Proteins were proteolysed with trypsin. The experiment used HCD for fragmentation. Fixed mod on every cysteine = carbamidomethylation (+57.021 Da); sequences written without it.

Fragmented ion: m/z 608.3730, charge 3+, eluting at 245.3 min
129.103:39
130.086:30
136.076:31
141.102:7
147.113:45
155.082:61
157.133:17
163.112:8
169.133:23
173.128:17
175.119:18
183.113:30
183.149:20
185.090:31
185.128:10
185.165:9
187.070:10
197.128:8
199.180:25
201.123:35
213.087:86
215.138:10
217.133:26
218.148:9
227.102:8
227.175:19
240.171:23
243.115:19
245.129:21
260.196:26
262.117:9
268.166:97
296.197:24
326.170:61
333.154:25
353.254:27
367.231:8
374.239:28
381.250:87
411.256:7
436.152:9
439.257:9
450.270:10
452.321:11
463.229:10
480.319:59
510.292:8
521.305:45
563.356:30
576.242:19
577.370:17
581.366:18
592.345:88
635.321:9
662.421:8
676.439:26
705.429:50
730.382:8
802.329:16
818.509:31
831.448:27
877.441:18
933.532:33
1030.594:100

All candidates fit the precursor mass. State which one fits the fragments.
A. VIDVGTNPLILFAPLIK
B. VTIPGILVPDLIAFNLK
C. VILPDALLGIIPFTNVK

Select B (VTIPGILVPDLIAFNLK).

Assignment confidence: 99%
Fragment assignments: 147.113: y1 +K, 260.196: y2 +L, 374.239: y3 +N, 521.305: y4 +F, 592.345: y5 +A, 705.429: y6 +I, 818.509: y7 +L, 933.532: y8 +D, 1030.594: y9 +P, 201.123: b2 +VT, 411.256: b4 +IP, 581.366: b6 +GI, 129.103: y1-H2O, 130.086: y1-NH3, 183.113: b2-H2O, 296.197: b3-H2O, 450.270: b5-H2O, 563.356: b6-H2O, 676.439: b7-H2O, 173.128: a2, 268.166: int(IPG), 326.170: int(PDL), 333.154: int(AFN), 381.250: int(IPGI), 439.257: int(PDLI), 480.319: int(PGILV), 510.292: int(PDLIA), 577.370: int(PGILVP)